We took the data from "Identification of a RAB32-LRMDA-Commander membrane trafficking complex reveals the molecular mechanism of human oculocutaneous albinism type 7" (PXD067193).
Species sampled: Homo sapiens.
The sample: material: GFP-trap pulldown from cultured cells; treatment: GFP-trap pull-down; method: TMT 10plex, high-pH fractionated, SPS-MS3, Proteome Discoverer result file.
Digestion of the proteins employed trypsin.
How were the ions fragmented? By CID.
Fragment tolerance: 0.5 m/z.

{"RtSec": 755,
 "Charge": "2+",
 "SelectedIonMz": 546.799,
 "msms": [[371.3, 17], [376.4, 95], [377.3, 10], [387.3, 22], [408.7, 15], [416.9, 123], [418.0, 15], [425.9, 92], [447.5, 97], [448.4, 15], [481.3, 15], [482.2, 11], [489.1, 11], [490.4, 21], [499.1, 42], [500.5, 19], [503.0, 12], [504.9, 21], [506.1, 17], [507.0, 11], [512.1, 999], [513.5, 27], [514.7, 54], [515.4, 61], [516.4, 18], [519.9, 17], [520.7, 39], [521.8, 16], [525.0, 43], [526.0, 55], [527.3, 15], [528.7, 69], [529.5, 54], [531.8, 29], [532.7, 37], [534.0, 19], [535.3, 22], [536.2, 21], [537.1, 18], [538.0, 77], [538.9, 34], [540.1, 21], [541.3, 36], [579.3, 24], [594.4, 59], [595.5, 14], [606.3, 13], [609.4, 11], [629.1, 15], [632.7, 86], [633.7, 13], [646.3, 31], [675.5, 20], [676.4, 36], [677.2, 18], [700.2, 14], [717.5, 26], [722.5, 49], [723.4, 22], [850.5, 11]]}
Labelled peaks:
mz,ion
376.4,y1 +K(tmt)
447.5,y2 +A
594.4,y3 +M(ox)
722.5,y4 +Q
425.9,y5++ +Q
646.3,b5
717.5,b6 +A
377.3,y1 M+1
448.4,y2 M+1
595.5,y3 M+1
723.4,y4 M+1
Interpretation: LEQQM(ox)AK(tmt)
Est. probability: 99%
Other possibilities: n/a
Theoretical neutral mass: 1091.5848 Da
Explained intensity: 17%
Neutral mass: 1091.583 Da
Residues whose order the peaks leave open: L1-E2